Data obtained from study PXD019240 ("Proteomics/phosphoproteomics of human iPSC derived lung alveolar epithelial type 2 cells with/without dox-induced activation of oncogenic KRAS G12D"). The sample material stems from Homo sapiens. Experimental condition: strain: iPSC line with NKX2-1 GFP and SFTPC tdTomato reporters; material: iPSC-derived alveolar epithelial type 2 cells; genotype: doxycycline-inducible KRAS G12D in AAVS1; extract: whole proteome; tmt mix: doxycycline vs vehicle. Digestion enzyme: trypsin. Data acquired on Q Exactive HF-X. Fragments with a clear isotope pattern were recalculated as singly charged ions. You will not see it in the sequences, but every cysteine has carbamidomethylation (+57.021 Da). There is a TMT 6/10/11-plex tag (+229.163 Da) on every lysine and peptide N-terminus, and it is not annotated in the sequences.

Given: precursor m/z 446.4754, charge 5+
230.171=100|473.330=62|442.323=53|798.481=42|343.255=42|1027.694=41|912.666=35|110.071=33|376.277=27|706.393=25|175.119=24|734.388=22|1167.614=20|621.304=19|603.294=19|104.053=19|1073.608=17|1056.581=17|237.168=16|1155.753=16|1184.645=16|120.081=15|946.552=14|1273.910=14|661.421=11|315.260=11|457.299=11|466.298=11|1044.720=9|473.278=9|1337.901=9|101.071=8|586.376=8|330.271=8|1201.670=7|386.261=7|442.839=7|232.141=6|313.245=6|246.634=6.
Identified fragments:
mz,ion
175.119,y(1)
661.421,y(3)
798.481,y(4)
473.278,y(5)++
1073.608,y(6)
1201.670,y(7)
343.255,b(1)
442.323,b(2)
912.666,b(4)
1027.694,b(5)
1155.753,b(6)
1056.581,y(6)-NH3
1184.645,y(7)-NH3
315.260,a(1)
586.376,int(IKN(+0.98))
101.071,immonium Q
110.071,immonium H
120.081,immonium F
230.171,whole tag
Proposed peptides:
  LVIKN(+0.98)QQFHKER | 0.99
Formula: C93[13C]12H173N24[15N]3O25 | Monoisotopic mass: 2227.3410 Da | Error: -0.2 ppm | Intensity explained: 60% | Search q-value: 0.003 | Protein: Non-POU domain-containing octamer-binding protein (NONO, Q15233) | Residues: 240-251 | Neutral mass: 2227.341 Da